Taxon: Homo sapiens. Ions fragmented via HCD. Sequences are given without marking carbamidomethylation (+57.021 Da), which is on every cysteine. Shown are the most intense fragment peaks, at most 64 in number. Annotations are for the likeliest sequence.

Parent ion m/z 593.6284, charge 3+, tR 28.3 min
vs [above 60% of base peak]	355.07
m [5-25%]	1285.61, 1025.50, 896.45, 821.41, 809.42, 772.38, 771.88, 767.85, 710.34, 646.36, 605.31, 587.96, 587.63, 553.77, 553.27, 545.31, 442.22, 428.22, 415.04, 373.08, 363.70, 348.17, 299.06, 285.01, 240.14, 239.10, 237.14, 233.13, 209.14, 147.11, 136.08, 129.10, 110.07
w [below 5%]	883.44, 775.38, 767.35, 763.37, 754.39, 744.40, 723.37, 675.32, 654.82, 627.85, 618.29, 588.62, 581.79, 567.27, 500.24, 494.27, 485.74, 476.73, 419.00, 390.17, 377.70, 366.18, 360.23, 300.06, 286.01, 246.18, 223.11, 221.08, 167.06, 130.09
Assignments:
147.11 y(1)
246.18 y(2)
360.23 y(3)
545.31 y(5)
646.36 y(6)
809.42 y(7)
896.45 y(8)
1025.50 y(9)
1285.61 y(11)
771.88 y(13)^2
821.41 y(14)^2
237.14 b(2)
366.18 b(3)
494.27 b(4)
754.39 b(6)
377.70 b(6)^2
883.44 b(7)
442.22 b(7)^2
485.74 b(8)^2
567.27 b(9)^2
710.34 b(12)^2
767.35 b(13)^2
129.10 y(1)-18
130.09 y(1)-17
763.37 y(13)-17^2
348.17 b(3)-18
476.73 b(8)-18^2
209.14 a(2)
587.63 prec-18^3
587.96 prec-17^3
390.17 internal-PYE
110.07 immonium H
136.08 immonium Y
767.85 b(13)^2+i
772.38 y(13)^2+i
Assignment: HVEKPYESYTGQNVK
Confidence: confident
Modified residues: none
Monoisotopic mass: 1777.8635 Da
Precursor mass error: -0.1 ppm
Explained intensity: 54%
Bonds covered: 12 of 14
From protein: Vacuolar protein sorting-associated protein 26B (VPS26B, Q4G0F5)
Taxon: Homo sapiens
Observed mass: 1777.863 Da
Order not fixed by the main ion series: P5-Y6, G11-Q12